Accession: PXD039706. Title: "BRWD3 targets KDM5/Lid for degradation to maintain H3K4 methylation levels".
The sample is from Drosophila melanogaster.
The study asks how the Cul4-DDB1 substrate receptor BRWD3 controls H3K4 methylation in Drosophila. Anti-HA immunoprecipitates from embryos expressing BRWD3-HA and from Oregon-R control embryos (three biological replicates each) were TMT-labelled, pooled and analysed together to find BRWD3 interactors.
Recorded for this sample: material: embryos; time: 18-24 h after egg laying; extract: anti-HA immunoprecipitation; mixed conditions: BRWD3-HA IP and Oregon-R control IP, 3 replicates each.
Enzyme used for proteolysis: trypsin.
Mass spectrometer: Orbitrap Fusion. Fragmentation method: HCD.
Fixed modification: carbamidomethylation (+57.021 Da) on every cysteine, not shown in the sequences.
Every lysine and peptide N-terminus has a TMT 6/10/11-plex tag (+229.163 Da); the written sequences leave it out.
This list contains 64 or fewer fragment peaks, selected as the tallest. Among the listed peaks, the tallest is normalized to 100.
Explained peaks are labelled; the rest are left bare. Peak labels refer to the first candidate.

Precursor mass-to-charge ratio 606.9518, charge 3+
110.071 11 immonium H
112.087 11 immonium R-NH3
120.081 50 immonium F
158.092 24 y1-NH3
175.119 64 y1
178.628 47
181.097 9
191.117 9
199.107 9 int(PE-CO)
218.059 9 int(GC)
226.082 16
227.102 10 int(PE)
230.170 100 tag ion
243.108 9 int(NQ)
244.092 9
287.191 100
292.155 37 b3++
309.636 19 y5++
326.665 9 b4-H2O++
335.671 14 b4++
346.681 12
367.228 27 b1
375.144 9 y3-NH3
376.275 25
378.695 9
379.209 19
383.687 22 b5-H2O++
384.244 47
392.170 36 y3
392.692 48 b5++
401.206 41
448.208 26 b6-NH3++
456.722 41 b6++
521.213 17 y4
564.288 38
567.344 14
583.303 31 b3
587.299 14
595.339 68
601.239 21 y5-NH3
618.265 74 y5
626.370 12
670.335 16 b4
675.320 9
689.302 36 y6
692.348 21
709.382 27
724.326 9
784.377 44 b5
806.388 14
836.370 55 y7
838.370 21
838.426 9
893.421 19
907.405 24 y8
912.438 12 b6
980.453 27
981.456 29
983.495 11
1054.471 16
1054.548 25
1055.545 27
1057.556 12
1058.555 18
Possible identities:
- HTDSNQAFAPEGCR, 0.99
Mods: only the fixed ones
Backbone bonds with an ion: 11 of 13
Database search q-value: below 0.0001
Source protein: Enhancer of mRNA-decapping protein 4 homolog (Ge-1, Q9VKK1)
Residues: 1253-1266
Neutral mass: 1817.834 Da
Stretches of unproven order: T2-D3, G12-C13